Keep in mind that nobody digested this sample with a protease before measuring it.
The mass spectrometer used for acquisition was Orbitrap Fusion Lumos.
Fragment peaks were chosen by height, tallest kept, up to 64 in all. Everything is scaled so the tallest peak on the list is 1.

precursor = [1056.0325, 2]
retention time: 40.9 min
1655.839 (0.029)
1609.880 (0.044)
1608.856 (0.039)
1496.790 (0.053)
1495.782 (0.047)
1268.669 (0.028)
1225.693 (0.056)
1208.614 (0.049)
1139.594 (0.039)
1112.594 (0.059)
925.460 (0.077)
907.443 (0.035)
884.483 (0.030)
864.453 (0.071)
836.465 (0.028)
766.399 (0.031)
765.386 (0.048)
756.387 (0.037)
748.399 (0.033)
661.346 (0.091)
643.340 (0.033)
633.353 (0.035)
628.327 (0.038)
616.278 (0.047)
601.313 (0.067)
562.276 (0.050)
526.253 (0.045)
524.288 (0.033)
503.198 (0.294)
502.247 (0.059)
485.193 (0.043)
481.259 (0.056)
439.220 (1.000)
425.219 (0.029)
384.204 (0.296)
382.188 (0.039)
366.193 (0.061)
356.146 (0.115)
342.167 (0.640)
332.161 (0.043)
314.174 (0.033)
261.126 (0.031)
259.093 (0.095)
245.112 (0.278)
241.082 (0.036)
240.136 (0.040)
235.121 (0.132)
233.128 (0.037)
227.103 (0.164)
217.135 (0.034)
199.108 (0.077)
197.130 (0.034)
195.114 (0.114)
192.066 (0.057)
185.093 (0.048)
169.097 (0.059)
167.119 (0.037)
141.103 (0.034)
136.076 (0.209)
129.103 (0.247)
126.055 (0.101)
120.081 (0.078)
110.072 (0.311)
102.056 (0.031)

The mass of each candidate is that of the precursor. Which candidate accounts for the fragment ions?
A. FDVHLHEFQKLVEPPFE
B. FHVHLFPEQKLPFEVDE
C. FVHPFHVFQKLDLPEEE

Select C (FVHPFHVFQKLDLPEEE).

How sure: secure, 99%
Matched peaks: y4+ (503.20), y5+ +L (616.28), b3+ +FVH (384.20), b4+ +P (481.26), b5+ +F (628.33), b6+ +H (765.39), b7+ +V (864.45), b9+ +FQ (1139.59), b12+ +KLD (1495.78), b12++ (748.40), b13+ +L (1608.86), y2-H2O+ (259.09), y4-H2O+ (485.19), b3-H2O+ (366.19), internal PEE (356.15), internal HPF (382.19), internal PFHVFQ (756.39), imm E (102.06), imm H (110.07), imm F (120.08), b12+ isotope (1496.79)